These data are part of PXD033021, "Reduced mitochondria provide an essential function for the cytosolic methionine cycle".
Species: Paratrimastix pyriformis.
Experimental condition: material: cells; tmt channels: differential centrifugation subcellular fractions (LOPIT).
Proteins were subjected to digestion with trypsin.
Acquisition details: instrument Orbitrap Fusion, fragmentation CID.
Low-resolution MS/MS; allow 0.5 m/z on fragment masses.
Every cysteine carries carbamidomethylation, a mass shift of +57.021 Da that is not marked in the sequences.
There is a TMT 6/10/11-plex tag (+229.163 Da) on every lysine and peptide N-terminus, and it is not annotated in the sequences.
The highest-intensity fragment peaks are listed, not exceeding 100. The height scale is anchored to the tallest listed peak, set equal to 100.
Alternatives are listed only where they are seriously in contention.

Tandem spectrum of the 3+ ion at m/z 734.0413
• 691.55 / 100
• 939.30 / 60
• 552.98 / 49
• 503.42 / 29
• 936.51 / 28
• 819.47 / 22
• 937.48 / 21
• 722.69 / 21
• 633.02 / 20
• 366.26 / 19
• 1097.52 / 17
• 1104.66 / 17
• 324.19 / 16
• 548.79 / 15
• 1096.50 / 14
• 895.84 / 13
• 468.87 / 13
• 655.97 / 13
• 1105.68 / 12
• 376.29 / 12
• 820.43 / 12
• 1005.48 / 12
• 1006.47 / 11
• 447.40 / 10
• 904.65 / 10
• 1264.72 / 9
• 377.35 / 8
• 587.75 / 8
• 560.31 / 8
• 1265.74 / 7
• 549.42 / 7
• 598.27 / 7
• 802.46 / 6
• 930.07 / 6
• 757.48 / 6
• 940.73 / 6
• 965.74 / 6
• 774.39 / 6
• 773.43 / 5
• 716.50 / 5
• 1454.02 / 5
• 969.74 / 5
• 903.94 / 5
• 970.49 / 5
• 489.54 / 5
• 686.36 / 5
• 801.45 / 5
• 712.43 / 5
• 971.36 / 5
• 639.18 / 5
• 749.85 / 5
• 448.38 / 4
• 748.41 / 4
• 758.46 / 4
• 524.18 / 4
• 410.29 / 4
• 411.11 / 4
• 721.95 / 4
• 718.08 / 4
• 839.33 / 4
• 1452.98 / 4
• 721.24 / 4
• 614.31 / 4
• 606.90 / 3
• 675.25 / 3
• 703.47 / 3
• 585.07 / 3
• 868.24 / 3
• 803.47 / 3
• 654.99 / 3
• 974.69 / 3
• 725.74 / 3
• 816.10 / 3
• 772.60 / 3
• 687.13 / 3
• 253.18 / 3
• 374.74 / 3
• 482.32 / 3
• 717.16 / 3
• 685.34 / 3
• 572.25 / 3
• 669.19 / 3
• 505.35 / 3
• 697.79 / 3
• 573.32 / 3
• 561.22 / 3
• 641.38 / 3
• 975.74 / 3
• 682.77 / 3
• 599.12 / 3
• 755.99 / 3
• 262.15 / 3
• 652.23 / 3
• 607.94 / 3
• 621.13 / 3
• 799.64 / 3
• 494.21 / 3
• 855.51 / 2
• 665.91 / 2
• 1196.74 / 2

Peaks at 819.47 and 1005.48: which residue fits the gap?
The spacing of 186.01 matches tryptophan (W), whose residue mass is 186.08.

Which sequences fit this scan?
QVQYAWVCPSLDLSAPH, probability 99%

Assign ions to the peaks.
253.18: y2, 324.19: y3, 936.51: y9, 468.87: y9++, 1096.50: y10, 548.79: y10++, 598.27: y11++, 691.55: y12++, 748.41: b4, 819.47: b5, 1005.48: b6, 503.42: b6++, 1104.66: b7, 552.98: b7++, 1264.72: b8, 633.02: b8++, 895.84: b13++, 939.30: b14++, 801.45: b5-H2O, 802.46: b5-NH3, 803.47: b5-NH3 M+1, 820.43: b5 M+1, 937.48: y9 M+1, 1105.68: b7 M+1, 1265.74: b8 M+1

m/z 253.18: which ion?
The ion observed at m/z 253.18 is y2. It represents the last 2 residues (PH), charge 1+.

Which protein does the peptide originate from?
E3 ubiquitin-protein ligase HERC2 (PAPYR_6903, A0ABQ8UH86), residues 2510 to 2526.

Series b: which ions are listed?
b4, b5, b6, b7, b8, b13 and b14.